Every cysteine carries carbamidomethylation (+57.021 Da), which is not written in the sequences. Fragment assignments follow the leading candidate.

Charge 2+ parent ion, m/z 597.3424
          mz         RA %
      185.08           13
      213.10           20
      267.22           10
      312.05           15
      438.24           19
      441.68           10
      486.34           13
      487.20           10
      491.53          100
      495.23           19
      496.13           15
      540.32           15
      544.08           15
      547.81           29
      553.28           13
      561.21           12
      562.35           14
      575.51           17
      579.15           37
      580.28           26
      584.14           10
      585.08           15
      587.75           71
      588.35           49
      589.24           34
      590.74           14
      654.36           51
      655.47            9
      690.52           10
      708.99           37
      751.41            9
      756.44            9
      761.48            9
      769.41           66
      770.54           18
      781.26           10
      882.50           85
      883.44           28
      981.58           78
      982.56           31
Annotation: 486.34: y4; 769.41: y7 +AP(+15.99)V; 882.50: y8 +P(+15.99); 441.68: y8^2+; 981.58: y9 +V; 491.53: y9^2+; 547.81: y10^2+ +P(+15.99); 213.10: b2 +VP(+15.99); 312.05: b3 +V; 751.41: y7-H2O; 185.08: a2; 588.35: precursor-H2O^2+; 770.54: y7 iso1; 883.44: y8 iso1; 982.56: y9 iso1
First choice: VP(+15.99)VP(+15.99)AP(+15.99)VPEIK
Assignment confidence: 0.98
Mods: oxidation on P2, oxidation on P4 and oxidation on P6
Chemical formula: C55H92N12O17
Monoisotopic mass: 1192.6703 Da
Error: -0.1 ppm
Matched intensity: 53%
Source protein: Titin (TTN, Q8WZ42)
Protein positions: 11108-11118
Species: Homo sapiens
Observed mass: 1192.670 Da

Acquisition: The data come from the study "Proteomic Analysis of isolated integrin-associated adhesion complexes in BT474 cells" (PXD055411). Sample organism: Homo sapiens. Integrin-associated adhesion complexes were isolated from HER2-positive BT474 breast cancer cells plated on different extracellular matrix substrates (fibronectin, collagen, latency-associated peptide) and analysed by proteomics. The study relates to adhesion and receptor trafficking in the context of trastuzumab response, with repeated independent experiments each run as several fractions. Sample details: strain: BT474; material: isolated integrin-associated adhesion complexes. The peptides were measured on LTQ FT. Fragment tolerance: 0.5 m/z.